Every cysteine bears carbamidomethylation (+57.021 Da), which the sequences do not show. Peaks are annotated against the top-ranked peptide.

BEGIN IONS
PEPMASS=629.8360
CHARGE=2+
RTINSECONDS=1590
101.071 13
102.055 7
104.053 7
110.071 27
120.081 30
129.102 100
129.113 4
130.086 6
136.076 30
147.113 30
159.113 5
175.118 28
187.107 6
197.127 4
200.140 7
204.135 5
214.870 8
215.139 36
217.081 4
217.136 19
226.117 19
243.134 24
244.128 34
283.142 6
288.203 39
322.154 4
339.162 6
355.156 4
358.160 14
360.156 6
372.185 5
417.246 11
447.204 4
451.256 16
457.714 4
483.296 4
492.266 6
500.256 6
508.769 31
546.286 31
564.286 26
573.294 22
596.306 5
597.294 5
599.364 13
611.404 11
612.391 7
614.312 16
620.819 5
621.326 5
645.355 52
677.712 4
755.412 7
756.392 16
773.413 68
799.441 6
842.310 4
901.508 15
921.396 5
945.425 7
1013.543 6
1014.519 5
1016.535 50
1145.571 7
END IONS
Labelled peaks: y1 at 175.12, y2 at 288.20, y3 at 417.25, y4 at 546.29, y5 at 645.36, y6 at 773.41, y7 at 901.51, y7^2 at 451.26, y8 at 1016.54, y8^2 at 508.77, y9 at 1145.57, y9^2 at 573.29, b2 at 243.13, b3 at 358.16, b5 at 614.31, y6-17 at 756.39, y8-17^2 at 500.26, y9-18^2 at 564.29, b5-18 at 596.31, a2 at 215.14, precursor-17^2 at 621.33, internal DK at 244.13, internal DKQ at 372.19, imm Q at 101.07, imm E at 102.06, imm R at 129.11
Assignment: IEDKQVEELR
Confidence: very strong
Modified residues: none; Calculated monoisotopic mass: 1257.6565 Da; Precursor error: +0.8 ppm; Share of listed intensity explained: 57%; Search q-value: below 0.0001; Protein's organism: Nasonia vitripennis; Precursor neutral mass: 1257.657 Da; Order not shown by the fragments: none

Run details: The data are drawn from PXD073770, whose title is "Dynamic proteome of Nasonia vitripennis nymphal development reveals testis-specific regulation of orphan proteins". Derived from Nasonia vitripennis. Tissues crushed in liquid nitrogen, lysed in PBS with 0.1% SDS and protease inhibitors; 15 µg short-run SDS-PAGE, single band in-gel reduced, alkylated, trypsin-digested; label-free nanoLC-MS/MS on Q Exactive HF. Proteins were cut into peptides with trypsin. The experiment used Q Exactive HF as its mass spectrometer.